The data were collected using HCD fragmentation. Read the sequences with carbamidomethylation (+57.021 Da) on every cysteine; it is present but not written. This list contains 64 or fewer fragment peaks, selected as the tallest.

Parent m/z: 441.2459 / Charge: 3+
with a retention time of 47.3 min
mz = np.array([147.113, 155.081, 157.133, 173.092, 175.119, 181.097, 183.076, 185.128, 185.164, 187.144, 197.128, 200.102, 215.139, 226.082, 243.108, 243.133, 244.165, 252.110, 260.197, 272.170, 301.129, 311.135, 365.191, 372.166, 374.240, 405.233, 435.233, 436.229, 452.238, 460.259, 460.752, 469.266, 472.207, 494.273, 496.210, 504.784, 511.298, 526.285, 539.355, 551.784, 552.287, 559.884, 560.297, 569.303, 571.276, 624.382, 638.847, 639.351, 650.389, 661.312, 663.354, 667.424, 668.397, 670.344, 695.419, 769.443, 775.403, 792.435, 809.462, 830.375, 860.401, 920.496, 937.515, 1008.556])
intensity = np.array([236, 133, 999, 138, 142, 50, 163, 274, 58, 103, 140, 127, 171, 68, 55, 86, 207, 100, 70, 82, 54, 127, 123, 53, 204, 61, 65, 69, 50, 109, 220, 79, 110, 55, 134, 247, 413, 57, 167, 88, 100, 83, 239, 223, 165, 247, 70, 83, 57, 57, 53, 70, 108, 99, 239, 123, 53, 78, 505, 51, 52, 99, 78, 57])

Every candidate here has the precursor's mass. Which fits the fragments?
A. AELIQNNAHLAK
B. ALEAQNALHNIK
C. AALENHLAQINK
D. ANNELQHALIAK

B

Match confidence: 0.99
Interpreted peaks: 147.113 is y1 | 157.133 is a2 | 185.128 is b2 | 200.102 is internal-AQ | 215.139 is internal-LE-CO | 243.108 is internal-QN | 243.133 is internal-LE | 252.110 is internal-HN | 260.197 is y2 | 365.191 is internal-LHN | 374.240 is y3 | 405.233 is y7++ | 436.229 is internal-NALH | 460.752 is y8-NH3++ | 469.266 is y8++ | 494.273 is y4-NH3 | 504.784 is y9++ | 511.298 is y4 | 560.297 is y10-H2O++ | 569.303 is y10++ | 624.382 is y5 | 695.419 is y6 | 792.435 is y7-NH3 | 809.462 is y7 | 920.496 is y8-NH3 | 937.515 is y8 | 1008.556 is y9